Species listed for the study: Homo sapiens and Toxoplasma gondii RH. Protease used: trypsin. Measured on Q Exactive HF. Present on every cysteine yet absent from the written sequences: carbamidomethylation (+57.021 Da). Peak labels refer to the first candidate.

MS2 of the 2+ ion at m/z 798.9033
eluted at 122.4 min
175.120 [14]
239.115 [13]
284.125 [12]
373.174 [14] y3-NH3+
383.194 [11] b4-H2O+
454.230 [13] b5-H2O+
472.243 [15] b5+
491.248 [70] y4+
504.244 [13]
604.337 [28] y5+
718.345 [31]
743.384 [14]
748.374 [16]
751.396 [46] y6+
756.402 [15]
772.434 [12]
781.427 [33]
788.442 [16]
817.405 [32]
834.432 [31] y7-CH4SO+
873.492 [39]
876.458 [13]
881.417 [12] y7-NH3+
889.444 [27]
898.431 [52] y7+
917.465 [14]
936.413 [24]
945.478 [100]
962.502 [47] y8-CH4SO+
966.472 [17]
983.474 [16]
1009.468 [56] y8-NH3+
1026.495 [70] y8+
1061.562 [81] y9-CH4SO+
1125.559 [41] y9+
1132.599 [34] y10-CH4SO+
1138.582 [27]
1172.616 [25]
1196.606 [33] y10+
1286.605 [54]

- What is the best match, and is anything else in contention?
  - VAETAVQM[Oxidation]FITQDK (confidence 0.99)

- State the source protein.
  Eukaryotic peptide chain release factor subunit 1 (TGVEG_304710, V4YYZ4, Toxoplasma gondii), residues 588 to 601 (shared; other genes: 1).

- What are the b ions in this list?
  b5.

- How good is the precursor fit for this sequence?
  Theoretical m/z = 798.9005, thus error = +3.5 ppm.